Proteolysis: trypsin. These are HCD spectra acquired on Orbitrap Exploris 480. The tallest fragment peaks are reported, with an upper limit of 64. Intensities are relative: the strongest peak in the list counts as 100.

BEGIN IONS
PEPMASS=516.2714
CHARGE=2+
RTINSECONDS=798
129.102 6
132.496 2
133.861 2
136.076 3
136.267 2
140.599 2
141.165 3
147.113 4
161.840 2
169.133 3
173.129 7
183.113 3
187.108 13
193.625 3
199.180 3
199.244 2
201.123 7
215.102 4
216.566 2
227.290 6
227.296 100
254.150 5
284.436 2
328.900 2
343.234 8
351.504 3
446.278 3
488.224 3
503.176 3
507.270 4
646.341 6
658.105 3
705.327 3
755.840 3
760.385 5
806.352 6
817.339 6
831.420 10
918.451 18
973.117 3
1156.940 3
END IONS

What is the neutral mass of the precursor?
(m/z − 1.00728) × 2 = 1030.528 Da.

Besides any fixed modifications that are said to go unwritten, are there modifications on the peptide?
The answer is no.

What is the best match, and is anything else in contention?
  ISANSTDPVK | 0.99

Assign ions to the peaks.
{"918.45": "y9", "831.42": "y8", "343.23": "y3", "173.13": "a2", "201.12": "b2", "646.34": "y6", "129.10": "y1-H2O", "760.39": "y7", "254.15": "b3-H2O", "147.11": "y1", "507.27": "parent-H2O²⁺", "183.11": "b2-H2O"}